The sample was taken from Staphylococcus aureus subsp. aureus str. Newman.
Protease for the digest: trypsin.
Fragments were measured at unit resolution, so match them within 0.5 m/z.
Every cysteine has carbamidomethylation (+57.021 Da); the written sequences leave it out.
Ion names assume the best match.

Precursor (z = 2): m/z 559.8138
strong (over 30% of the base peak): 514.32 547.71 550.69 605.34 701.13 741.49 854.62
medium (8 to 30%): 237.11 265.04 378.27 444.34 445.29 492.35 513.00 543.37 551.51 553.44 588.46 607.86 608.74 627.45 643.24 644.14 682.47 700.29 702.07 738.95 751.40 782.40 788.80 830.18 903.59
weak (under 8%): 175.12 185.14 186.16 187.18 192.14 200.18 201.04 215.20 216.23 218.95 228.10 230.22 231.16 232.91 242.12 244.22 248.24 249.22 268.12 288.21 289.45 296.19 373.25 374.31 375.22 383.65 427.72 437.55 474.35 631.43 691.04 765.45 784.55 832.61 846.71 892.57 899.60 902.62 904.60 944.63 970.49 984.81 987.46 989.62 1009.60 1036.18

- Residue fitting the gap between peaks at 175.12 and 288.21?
  The gap comes to 113.09. The residue that fits is leucine or isoleucine (L/I), residue mass 113.08.

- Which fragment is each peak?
  - y1, 175.12
- y2, 288.21
- y4, 514.32
- y5, 627.45
- y6, 741.49
- y7, 854.62
- y7^2, 427.72
- b2, 265.04
- b3, 378.27
- b4, 492.35
- b5, 605.34
- b8, 944.63
- b4-18, 474.35
- a2, 237.11
- parent-18^2, 550.69

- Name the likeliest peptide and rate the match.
  TYLNIPELR
Estimated probability: 99%
Lower-ranked matches: none in contention

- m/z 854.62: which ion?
  The peak at m/z 854.62 is y7: the last 7 residues (LNIPELR), charge 1+.